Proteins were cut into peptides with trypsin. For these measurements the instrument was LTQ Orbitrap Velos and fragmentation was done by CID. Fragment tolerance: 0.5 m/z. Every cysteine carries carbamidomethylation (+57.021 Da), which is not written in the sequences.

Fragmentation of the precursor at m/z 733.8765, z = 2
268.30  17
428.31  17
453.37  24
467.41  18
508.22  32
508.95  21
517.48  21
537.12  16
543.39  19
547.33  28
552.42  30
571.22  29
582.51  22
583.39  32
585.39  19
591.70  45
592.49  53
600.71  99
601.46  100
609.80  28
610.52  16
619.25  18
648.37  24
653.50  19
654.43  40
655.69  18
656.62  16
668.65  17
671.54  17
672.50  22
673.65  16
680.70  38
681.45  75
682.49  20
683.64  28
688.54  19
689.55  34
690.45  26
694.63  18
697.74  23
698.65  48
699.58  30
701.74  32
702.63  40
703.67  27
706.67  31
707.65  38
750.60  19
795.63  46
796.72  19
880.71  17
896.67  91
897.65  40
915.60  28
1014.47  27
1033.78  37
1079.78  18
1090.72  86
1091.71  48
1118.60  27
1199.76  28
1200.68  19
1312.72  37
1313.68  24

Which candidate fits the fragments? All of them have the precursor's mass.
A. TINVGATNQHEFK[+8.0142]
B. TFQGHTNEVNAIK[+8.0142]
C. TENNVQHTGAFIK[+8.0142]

Answer: B
Tally of matched b and y ions: 5 for A, 20 for B and 8 for C.

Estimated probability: 99%
Interpreted peaks:
y2 268.30
y4 453.37
y9++ 517.48
a5 543.39
y5 552.42
b5 571.22
b6-H2O 654.43
b6 672.50
y6 681.45
y6 iso1 682.49
y12++ 683.64
y7 795.63
y7 iso1 796.72
y8 896.67
y8 iso1 897.65
b8 915.60
b9 1014.47
y9 1033.78
y10 1090.72
y10 iso1 1091.71
b11 1199.76
b11 iso1 1200.68
b12 1312.72
b12 iso1 1313.68